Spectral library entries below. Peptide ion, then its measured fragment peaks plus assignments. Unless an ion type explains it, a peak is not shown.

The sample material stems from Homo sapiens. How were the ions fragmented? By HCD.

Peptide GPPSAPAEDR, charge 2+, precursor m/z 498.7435
(127.088 477) a2
(155.083 275) b2
(175.120 55) y1
(252.136 22) b3
(290.148 52) y2
(392.196 54) b5-18
(470.236 85) y9^2
(490.228 26) y4
(587.282 361) y5
(658.321 56) y6
(745.349 205) y7
(824.396 42) y8-18
(842.408 999) y8
Assignment confidence: 0.99

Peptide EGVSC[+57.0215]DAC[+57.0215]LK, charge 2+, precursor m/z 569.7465
(84.045 140) imm E-18
(84.081 225) imm K-17
(86.097 232) imm L/I
(102.055 225) a1
(129.102 430) y1-18
(130.086 200) y1-17
(133.043 111) imm C(cam)
(147.113 400) y1
(169.061 183) b2-18
(187.071 538) b2
(248.070 87) internal-SC[+57.0215]
(260.197 129) y2
(268.129 201) b3-18
(347.102 96) internal-C[+57.0215]DA
(355.161 167) b4-18
(420.228 185) y3
(427.181 110) y7^2
(491.264 308) y4
(606.291 440) y5
(766.322 462) y6
(853.353 999) y7
Assignment confidence: 0.99

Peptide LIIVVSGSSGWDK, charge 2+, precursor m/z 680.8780
(129.102 414) y1-18
(130.087 87) y1-17
(147.113 134) y1
(159.092 89) imm W
(185.165 196) internal-IV-28
(199.181 999) a2
(213.160 191) internal-IV
(227.175 832) b2
(326.244 49) internal-IIV
(340.259 268) b3
(439.327 117) b4
(624.342 48) y12^2
(736.327 189) y7
(823.356 439) y8
(922.428 490) y9
(1021.500 313) y10
(1134.576 502) y11
Assignment confidence: 0.99